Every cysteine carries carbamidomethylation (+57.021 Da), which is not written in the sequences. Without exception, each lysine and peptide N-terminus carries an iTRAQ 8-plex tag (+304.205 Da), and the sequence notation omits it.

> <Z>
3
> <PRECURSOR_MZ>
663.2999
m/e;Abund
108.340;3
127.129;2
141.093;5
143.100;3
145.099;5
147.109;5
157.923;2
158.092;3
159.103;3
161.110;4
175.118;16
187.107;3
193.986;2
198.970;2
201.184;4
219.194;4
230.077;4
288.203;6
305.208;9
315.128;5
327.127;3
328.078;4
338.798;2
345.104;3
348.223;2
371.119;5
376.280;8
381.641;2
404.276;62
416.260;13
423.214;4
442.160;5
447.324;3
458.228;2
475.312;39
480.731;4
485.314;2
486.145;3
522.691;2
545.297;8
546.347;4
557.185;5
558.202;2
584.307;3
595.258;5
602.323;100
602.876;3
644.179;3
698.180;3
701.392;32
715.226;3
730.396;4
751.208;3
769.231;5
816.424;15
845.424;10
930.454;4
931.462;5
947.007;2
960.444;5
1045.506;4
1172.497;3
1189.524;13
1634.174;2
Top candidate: VAAS[Phospho]DDDNDVGEQIR [0.99]
Modifications: phosphorylation on S4; Calculated monoisotopic mass: 1986.8838 Da; Precursor error: -3.0 ppm; Cleavages seen: 12 of 14; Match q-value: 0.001; Protein match: Ribosome biogenesis protein WDR12 homolog (PTTT1_LOCUS27448, A0A8J9TP26); Taxon: Phaeodactylum tricornutum; Measured neutral mass: 1986.878 Da; Order taken from the database: S4-D6
Assignments: 175.12 y1, 288.20 y2, 416.26 y3, 545.30 y4, 602.32 y5, 701.39 y6, 816.42 y7, 930.45 y8, 1045.51 y9, 404.28 b1, 475.31 b2, 546.35 b3, 1172.50 b8, 158.09 y1-NH3, 584.31 y5-H2O, 730.40 b5-H3PO4, 845.42 b6-H3PO4, 960.44 b7-H3PO4, 1189.52 b9-H3PO4, 376.28 a1, 447.32 a2, 230.08 int(DN), 315.13 int(GEQ), 345.10 int(DDN)

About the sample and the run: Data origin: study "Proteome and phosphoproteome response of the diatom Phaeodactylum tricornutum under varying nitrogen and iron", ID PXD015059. The sample was prepared from Phaeodactylum tricornutum. Recorded for this sample: material: cells. The sample was digested using trypsin. Which instrument? LTQ Orbitrap Velos.